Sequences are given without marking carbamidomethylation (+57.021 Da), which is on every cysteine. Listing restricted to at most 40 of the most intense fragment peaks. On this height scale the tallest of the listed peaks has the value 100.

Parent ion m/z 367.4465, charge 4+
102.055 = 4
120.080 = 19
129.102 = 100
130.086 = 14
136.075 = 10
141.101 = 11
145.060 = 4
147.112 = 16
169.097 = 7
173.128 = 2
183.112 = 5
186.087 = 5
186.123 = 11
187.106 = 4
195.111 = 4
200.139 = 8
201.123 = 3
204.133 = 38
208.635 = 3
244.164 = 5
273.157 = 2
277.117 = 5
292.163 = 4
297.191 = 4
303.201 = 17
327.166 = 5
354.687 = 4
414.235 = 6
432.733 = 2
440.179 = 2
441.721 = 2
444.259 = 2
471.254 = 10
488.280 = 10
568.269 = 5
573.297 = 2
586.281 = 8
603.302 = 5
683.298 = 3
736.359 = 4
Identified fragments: 147.11 = y1; 204.13 = y2; 303.20 = y3; 488.28 = y5; 603.30 = y6; 169.10 = b2; 297.19 = b3; 444.26 = b4; 573.30 = b5; 736.36 = b6; 432.73 = b7^2; 327.17 = b8^3; 129.10 = y1-H2O; 130.09 = y1-NH3; 186.12 = y2-H2O; 187.11 = y2-NH3; 414.24 = y4-NH3; 471.25 = y5-NH3; 586.28 = y6-NH3; 141.10 = a2; 186.09 = internal-GQ; 200.14 = internal-AK; 277.12 = internal-FE; 292.16 = internal-YK; 440.18 = internal-FEY; 568.27 = internal-KFEY; 102.06 = Imm-E; 120.08 = Imm-F; 136.08 = Imm-Y
Putative peptide: PAKFEYKN(deam)GQVGK
Match probability: 0.95
PTMs: deamidation on N8
Formula: C67H103N17O20
Mass error: +0.2 ppm
Share of listed intensity explained: 90%
Cleavages seen: 10 of 12

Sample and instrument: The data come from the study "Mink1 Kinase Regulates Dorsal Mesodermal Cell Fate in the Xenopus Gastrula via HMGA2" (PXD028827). The material is from Xenopus tropicalis. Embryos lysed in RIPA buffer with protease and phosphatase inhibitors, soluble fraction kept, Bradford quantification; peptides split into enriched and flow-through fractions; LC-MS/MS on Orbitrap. The spectra were recorded on LTQ Orbitrap Elite.